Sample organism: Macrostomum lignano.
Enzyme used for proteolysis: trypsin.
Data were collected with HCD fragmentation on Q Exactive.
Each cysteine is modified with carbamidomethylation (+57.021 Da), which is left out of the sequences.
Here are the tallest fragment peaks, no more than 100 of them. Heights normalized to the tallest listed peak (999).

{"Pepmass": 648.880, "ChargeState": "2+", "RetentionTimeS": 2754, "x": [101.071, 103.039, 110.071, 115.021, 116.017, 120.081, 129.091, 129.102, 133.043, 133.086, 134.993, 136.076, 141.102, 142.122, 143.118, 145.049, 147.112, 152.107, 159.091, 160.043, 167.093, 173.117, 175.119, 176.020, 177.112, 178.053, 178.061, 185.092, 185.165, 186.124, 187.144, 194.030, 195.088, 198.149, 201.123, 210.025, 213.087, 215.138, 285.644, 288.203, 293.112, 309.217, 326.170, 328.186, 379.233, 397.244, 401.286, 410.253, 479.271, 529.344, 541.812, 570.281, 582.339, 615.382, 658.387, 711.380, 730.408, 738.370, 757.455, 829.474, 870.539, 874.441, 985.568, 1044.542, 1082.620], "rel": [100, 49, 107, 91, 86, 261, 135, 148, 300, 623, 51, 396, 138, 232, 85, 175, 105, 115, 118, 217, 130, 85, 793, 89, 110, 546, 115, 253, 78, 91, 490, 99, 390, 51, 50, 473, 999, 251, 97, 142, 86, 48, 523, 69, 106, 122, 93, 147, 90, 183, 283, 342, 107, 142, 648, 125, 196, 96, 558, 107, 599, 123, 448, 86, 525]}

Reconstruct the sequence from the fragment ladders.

The precursor sits at m/z 648.880 with charge 2+, so the neutral mass is 1295.745 Da.

Stepping through the y ions from the C-terminus, beginning from water plus a proton (19.018):
y1 175.119: +156.101 = R
y2 288.203: +113.084 = L/I
y3 401.286: +113.083 = L/I
y4 529.344: +128.058 = Q
y5 658.387: +129.043 = E
y6 757.455: +99.068 = V
y7 870.539: +113.084 = L/I
y8 985.568: +115.029 = D
y9 1082.620: +97.052 = P
Intact peptide (MH+) less the final y ion: 214.13 = a gap that may be L/I + T (this step gives no order)

What the steps support is <214.13>PDLVEQLLR; they leave the rest open. Read L as L or I.

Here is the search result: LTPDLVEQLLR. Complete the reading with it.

LT weighs 214.132, for the gap of 214.13.
The whole peptide comes to 1295.745 Da, against 1295.745 measured.

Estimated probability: 0.99
Ion assignments:
m/z 101.071: Imm-Q
m/z 175.119: y(1)
m/z 187.144: a(2)
m/z 215.138: b(2)
m/z 288.203: y(2)
m/z 326.170: internal PDL
m/z 328.186: internal DLV
m/z 379.233: y(6)++
m/z 401.286: y(3)
m/z 529.344: y(4)
m/z 541.812: y(9)++
m/z 658.387: y(5)
m/z 757.455: y(6)
m/z 870.539: y(7)
m/z 985.568: y(8)
m/z 1082.620: y(9)